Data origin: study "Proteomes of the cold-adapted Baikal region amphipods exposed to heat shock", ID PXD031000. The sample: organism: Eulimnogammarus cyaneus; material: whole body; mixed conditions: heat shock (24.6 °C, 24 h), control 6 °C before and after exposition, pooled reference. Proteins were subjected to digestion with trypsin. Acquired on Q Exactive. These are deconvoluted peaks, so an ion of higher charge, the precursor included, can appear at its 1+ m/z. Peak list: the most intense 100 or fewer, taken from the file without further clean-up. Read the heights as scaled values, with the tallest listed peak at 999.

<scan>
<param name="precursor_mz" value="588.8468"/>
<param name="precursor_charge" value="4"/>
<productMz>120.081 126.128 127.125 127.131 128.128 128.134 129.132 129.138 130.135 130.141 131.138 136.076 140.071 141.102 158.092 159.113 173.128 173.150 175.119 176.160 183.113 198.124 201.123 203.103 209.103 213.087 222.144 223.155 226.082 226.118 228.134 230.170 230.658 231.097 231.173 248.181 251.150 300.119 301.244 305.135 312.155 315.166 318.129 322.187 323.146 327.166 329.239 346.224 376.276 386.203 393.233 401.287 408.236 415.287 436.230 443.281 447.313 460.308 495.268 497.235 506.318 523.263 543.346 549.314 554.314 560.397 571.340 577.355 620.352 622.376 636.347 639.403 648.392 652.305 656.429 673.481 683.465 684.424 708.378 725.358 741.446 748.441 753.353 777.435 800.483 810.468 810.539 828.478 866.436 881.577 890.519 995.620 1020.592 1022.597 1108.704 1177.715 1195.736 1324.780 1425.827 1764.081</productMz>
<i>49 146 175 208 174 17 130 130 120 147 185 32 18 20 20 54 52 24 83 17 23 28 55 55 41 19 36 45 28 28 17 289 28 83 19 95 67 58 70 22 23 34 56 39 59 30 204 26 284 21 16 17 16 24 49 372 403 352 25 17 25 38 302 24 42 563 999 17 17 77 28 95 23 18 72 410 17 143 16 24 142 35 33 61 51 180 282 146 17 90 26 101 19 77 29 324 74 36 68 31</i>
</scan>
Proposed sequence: [TMT6plex]-VNQIGSVTESINAHLLAK[TMT6plex]
Match confidence: secure, 99%
Modifications: a TMT 6/10/11-plex tag on the N-terminus and a TMT 6/10/11-plex tag on K18; Formula: C98[13C]8H180N26[15N]2O31; Calculated mass: 2351.3578 Da; Share of listed intensity explained: 81%; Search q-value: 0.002; Stretches of unproven order: none
Matched peaks:
376.276: y1 +K[TMT6plex]
447.313: y2 +A
560.397: y3 +L
673.481: y4 +L
810.539: y5 +H
881.577: y6 +A
995.620: y7 +N
1108.704: y8 +I
1195.736: y9 +S
1324.780: y10 +E
1425.827: y11 +T
329.239: b1 +[TMT6plex]-V
443.281: b2 +N
571.340: b3 +Q
684.424: b4 +I
741.446: b5 +G
828.478: b6 +S
1177.715: y9-H2O
554.314: b3-NH3
810.468: b6-H2O
301.244: a1
415.287: a2
543.346: a3
656.429: a4
800.483: a6
173.128: internal-VT-CO
183.113: internal-VT-H2O
201.123: internal-VT
203.103: internal-TE-CO
209.103: internal-AH
213.087: internal-TE-H2O
223.155: internal-HL-CO
228.134: internal-IN
231.097: internal-TE
251.150: internal-HL
300.119: internal-TES-H2O
315.166: internal-SIN
318.129: internal-TES
322.187: internal-AHL
323.146: internal-NAH
386.203: internal-QIGS
436.230: internal-INAH
230.170: whole tag
126.128: tag reporter
127.125: tag reporter
127.131: tag reporter
128.128: tag reporter
128.134: tag reporter
129.132: tag reporter
129.138: tag reporter
130.135: tag reporter
130.141: tag reporter
131.138: tag reporter
231.173: whole tag M+1